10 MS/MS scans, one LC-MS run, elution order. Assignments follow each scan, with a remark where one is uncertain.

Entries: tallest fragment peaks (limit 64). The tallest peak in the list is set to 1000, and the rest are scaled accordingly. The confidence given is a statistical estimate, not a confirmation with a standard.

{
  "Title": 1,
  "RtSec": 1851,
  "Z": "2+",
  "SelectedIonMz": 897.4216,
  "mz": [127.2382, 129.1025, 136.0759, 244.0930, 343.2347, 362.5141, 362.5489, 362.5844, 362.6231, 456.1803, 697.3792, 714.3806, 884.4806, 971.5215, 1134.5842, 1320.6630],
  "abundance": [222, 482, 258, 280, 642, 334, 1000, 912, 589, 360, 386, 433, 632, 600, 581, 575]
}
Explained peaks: 129.1025: y1-H2O | 136.0759: immonium Y | 244.0930: b2 | 343.2347: y3 | 456.1803: b4-H2O | 714.3806: y6 | 884.4806: y8 | 971.5215: y9 | 1134.5842: y10 | 1320.6630: y12
Call: ENTEGEYSGIENQPVK (0.90)
Formula: C75H116N20O31

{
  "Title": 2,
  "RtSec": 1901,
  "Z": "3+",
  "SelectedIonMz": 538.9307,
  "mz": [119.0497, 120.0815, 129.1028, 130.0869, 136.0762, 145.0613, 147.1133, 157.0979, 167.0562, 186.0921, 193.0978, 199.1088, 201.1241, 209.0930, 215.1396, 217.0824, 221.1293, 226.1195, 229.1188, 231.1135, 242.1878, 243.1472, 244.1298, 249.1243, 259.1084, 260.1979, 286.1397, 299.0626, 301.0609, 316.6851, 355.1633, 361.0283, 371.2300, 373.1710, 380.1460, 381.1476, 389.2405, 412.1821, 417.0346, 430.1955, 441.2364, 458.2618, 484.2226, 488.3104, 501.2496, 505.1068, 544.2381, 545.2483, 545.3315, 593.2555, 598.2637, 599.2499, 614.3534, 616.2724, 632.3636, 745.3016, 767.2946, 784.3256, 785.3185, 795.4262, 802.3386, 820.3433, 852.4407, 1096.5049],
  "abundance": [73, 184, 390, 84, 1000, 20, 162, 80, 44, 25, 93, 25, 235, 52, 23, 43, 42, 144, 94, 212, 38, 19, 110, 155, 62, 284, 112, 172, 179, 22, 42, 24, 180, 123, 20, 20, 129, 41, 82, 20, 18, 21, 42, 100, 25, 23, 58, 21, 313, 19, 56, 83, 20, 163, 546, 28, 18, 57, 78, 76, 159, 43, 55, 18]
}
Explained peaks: 120.0815: immonium F | 129.1028: y1-H2O | 130.0869: y1-NH3 | 136.0762: immonium Y | 145.0613: internal SG | 147.1133: y1 | 157.0979: internal GV | 201.1241: internal VE-CO | 229.1188: internal VE | 242.1878: y2-H2O | 243.1472: internal NK | 244.1298: internal KD | 249.1243: a2 | 259.1084: b2-H2O | 260.1979: y2 | 286.1397: internal GVE | 316.6851: y6 2+ | 355.1633: internal KDE-H2O | 371.2300: y3-H2O | 373.1710: internal KDE | 389.2405: y3 | 430.1955: internal KDEG | 488.3104: y4 | 501.2496: b4-H2O | 545.3315: y5 | 614.3534: y6-H2O | 616.2724: b5-H2O | 632.3636: y6 | 795.4262: y7 | 802.3386: b7-H2O | 820.3433: b7 | 852.4407: y8
Call: EFNKDEGYSGVELK (0.99)
Formula: C71H107N17O26

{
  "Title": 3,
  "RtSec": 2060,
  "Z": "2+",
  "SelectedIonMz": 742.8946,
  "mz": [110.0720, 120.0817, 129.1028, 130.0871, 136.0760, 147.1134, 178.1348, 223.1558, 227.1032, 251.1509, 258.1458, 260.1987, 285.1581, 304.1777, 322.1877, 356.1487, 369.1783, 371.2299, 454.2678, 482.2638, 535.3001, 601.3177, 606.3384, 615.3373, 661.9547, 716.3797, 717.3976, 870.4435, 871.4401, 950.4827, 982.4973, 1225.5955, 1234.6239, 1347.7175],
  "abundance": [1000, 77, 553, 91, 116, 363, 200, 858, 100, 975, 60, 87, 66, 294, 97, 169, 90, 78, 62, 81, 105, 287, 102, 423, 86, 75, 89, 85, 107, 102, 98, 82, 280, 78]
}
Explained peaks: 110.0720: immonium H | 129.1028: y1-H2O | 130.0871: y1-NH3 | 136.0760: immonium Y | 147.1134: y1 | 223.1558: a2 | 227.1032: internal PE | 251.1509: b2 | 260.1987: y2 | 285.1581: internal ANV | 304.1777: b3-H2O | 322.1877: b3 | 356.1487: internal PEE | 371.2299: y3-H2O | 535.3001: b5 | 606.3384: b6 | 615.3373: y5 | 716.3797: y6 | 870.4435: b8 | 950.4827: y8 | 1225.5955: b11 | 1234.6239: y11 | 1347.7175: y12
Call: HLANVAYTPEELK (0.99)
Formula: C67H105N17O21

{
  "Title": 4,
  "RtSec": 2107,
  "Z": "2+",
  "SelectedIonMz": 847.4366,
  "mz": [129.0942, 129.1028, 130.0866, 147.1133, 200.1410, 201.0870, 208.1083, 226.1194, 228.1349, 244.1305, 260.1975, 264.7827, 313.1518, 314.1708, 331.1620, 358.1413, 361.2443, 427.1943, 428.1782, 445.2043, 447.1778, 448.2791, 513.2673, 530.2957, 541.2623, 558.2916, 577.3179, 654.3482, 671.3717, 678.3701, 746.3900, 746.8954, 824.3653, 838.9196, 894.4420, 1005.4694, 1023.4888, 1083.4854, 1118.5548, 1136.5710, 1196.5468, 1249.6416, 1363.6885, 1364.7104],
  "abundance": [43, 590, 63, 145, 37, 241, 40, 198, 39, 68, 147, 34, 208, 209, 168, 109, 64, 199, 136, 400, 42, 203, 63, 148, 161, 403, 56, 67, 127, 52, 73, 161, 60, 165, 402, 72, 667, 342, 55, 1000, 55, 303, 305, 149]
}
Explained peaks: 129.1028: y1-H2O | 130.0866: y1-NH3 | 147.1133: y1 | 200.1410: internal NI-CO | 228.1349: internal NI | 244.1305: internal DK | 260.1975: y2 | 313.1518: b3-H2O | 331.1620: b3 | 361.2443: y3 | 427.1943: b4-H2O | 428.1782: b4-NH3 | 445.2043: b4 | 448.2791: y4 | 530.2957: a5 | 541.2623: b5-NH3 | 558.2916: b5 | 577.3179: y5 | 654.3482: b6-NH3 | 671.3717: b6 | 678.3701: y6 | 746.3900: y13 2+ | 838.9196: precursor-NH3 2+ | 894.4420: y8 | 1005.4694: y9-H2O | 1023.4888: y9 | 1118.5548: y10-H2O | 1136.5710: y10 | 1249.6416: y11 | 1363.6885: y12
Call: SDKNIIESETESTLK (0.99)
Formula: C70H120N18O30

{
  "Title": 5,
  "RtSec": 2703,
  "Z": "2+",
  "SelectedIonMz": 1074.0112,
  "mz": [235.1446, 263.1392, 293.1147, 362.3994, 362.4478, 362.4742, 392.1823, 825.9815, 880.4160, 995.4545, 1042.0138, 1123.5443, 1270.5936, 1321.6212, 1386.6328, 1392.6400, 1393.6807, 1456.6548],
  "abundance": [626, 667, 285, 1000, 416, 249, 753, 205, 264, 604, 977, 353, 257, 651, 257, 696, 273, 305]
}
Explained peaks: 235.1446: a2 | 263.1392: b2 | 293.1147: internal YE | 392.1823: b3 | 880.4160: y7 | 995.4545: y8 | 1042.0138: precursor-CH4SO 2+ | 1123.5443: y9 | 1270.5936: y10 | 1392.6400: y12-CH4SO | 1456.6548: y12
Call: VYEVSLADM[Oxidation]KDDESQVFR (0.90)
Formula: C92H143N23O34S

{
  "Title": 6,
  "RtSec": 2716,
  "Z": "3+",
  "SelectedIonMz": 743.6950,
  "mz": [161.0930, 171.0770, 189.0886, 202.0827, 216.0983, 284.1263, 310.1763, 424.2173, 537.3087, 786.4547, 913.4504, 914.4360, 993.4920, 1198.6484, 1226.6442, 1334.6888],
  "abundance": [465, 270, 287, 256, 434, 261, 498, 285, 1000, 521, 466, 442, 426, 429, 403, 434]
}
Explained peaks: 161.0930: a2 | 171.0770: b2-H2O | 189.0886: b2 | 216.0983: internal TN | 310.1763: y2 | 424.2173: y3 | 537.3087: y4 | 913.4504: y15 2+ | 1334.6888: y11
Call: TSTNYNDVHTQFNAVLNYK (0.90)
Formula: C98H145N27O33

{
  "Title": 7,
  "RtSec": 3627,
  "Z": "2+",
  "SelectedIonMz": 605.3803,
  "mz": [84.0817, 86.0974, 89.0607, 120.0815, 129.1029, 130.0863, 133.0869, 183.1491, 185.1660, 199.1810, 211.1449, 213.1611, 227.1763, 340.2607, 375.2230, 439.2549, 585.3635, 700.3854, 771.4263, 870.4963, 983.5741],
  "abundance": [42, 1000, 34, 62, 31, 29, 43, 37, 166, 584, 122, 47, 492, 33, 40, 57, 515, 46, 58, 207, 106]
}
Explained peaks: 84.0817: immonium K-NH3 | 86.0974: immonium L/I | 129.1029: y1-H2O | 130.0863: y1-NH3 | 183.1491: internal PL-CO | 185.1660: internal IV-CO | 199.1810: a2 | 211.1449: internal PL | 213.1611: internal IV | 227.1763: b2 | 340.2607: b3 | 375.2230: y3 | 439.2549: internal DPLL | 585.3635: y5 | 700.3854: y6 | 771.4263: y7 | 870.4963: y8 | 983.5741: y9
Call: LLIVADPLLDK (0.99)
Formula: C57H100N12O16

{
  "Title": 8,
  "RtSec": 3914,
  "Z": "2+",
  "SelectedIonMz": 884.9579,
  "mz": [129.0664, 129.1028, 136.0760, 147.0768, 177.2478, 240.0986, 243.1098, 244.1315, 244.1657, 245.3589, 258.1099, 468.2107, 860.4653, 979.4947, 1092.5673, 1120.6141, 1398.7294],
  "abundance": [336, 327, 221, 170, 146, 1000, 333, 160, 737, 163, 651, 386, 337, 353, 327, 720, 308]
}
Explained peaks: 129.1028: y1-H2O | 136.0760: immonium Y | 240.0986: b2-H2O | 243.1098: internal NQ | 244.1657: y2 | 258.1099: b2 | 468.2107: b4-H2O | 860.4653: y7 | 1120.6141: y9 | 1398.7294: y11
Call: EQIDYFINQNLFPK (0.90)
Formula: C83H121N19O24

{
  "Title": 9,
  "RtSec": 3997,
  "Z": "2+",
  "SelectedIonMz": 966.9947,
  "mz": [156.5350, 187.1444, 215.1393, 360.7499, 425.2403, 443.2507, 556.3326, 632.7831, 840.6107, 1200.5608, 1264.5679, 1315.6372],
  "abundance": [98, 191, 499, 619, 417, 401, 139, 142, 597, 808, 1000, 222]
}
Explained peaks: 187.1444: a2 | 215.1393: b2 | 425.2403: b4-H2O | 443.2507: b4 | 556.3326: b5 | 632.7831: y11 2+ | 1200.5608: y11-CH4SO | 1264.5679: y11
Call: TIIDILPPMDVTM[Oxidation]TNDK (0.35); or TIIDILPPM[Oxidation]DVTMTNDK (0.30); or TIIDIIPPM[Oxidation]DVTMTNDK (0.30)

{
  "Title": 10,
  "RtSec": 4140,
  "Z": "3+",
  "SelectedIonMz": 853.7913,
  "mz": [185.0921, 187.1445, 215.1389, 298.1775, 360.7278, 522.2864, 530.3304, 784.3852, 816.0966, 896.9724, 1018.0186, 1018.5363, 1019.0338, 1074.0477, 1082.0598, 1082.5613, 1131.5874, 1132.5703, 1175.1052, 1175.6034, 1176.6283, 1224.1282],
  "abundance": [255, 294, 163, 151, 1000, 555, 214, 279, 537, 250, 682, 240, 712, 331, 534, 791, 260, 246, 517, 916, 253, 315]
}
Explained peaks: 298.1775: b3 | 522.2864: y8 2+ | 530.3304: y4 | 896.9724: y14 2+ | 1018.0186: y16 2+ | 1082.0598: y17 2+ | 1082.5613: y17 2+ 13C | 1131.5874: y18 2+ | 1175.1052: y19 2+ | 1175.6034: y19 2+ 13C
Call: IPSVQNQLLNFFDNRQDILER (0.90)
Formula: C113H179N33O35

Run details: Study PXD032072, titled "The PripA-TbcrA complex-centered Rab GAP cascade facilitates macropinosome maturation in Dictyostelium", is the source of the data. The material is from Dictyostelium discoideum. The study identifies the PripA-TbcrA complex acting as a Rab GAP cascade during macropinosome maturation in Dictyostelium. Proteins bound to PripA-GFP were pulled down with anti-GFP beads, separated by SDS-PAGE, and each lane was cut into three slices for LC-MS/MS. Digestion enzyme: trypsin. Precursors were fragmented using HCD; instrument: Q Exactive.